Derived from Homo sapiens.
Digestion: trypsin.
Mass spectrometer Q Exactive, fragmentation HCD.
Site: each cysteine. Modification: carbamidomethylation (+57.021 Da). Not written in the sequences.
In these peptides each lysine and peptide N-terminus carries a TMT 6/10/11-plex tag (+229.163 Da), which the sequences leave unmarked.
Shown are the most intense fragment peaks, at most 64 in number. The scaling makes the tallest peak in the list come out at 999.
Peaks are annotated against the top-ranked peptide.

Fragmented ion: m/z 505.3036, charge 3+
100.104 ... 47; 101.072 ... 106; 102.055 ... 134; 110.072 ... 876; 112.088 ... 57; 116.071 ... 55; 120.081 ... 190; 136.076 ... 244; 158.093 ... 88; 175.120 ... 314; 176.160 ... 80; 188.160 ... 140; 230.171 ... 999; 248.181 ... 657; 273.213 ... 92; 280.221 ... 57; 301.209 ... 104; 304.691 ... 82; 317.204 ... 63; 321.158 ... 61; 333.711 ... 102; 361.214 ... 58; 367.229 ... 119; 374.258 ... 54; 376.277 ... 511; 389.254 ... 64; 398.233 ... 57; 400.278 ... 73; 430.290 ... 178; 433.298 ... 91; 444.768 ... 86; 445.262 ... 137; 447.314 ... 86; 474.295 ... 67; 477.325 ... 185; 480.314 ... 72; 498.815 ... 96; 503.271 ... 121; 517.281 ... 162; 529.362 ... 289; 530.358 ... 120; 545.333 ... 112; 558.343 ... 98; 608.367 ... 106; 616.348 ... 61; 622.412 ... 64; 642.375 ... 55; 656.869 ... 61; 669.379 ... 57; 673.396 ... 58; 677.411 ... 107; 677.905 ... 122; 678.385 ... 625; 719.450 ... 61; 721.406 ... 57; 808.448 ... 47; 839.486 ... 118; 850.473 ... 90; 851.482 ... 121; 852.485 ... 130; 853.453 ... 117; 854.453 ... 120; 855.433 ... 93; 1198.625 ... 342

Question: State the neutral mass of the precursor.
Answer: Using (m/z − 1.00728) × 3, the mass is 1512.889 Da.

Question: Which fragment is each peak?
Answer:
ion	m/z
y1 +K	376.277
y2 +T	477.325
y4 +EI	719.450
b1 +S	317.204
b2 +I	430.290
b3 +V	529.362
b4(2+) +H	333.711
b5(2+) +E	398.233
imm. E	102.055
imm. H	110.072
intact tag	230.171

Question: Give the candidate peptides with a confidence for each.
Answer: SIVHEEITK (99%)

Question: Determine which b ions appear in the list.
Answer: b1, b2, b3, b4 and b5.

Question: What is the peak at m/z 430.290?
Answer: The peak at m/z 430.290 is assigned to b2, which represents the first 2 residues (SI), charge 1+.

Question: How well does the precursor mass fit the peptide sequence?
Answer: The m/z calculates to 505.3045, so the error is -1.8 ppm.

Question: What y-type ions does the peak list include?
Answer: y1, y2 and y4.